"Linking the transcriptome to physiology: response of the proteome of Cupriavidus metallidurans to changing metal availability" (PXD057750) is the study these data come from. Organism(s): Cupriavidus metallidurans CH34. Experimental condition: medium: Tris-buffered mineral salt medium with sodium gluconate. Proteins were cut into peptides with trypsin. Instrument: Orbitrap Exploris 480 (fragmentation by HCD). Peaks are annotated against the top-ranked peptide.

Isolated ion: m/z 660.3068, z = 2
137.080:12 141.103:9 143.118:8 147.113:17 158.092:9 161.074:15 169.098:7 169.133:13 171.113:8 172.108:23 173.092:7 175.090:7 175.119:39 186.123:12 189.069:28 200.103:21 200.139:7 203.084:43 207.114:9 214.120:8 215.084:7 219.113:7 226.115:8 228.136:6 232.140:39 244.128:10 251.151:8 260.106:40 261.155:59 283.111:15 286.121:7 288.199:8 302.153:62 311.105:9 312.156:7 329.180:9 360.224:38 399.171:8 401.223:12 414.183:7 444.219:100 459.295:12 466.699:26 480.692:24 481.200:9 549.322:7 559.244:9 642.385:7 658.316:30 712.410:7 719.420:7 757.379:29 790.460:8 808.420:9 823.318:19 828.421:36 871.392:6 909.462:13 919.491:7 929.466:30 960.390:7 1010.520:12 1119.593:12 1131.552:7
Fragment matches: {"444.219": "y4", "260.106": "b3", "175.119": "y1", "232.140": "y2", "828.421": "y8", "929.466": "y9", "658.316": "y6", "757.379": "y7", "189.069": "b2", "161.074": "a2", "158.092": "y1-NH3", "559.244": "y5", "312.156": "VDP internal", "1131.552": "y11"}
Peptide call: GMAMTAVVDPDGR (near certain)
Modified residues: none; Elemental formula: C53H90N16O19S2; Theoretical neutral mass: 1318.6010 Da; Explained intensity: 38%; Bonds covered: 10 of 12; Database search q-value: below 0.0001; From protein: D-arabinose 5-phosphate isomerase (kdsD2, Q1LRN3); Position in protein: 234-246; Taxon: Cupriavidus metallidurans; Order taken from the database: G1-M2, P10-D11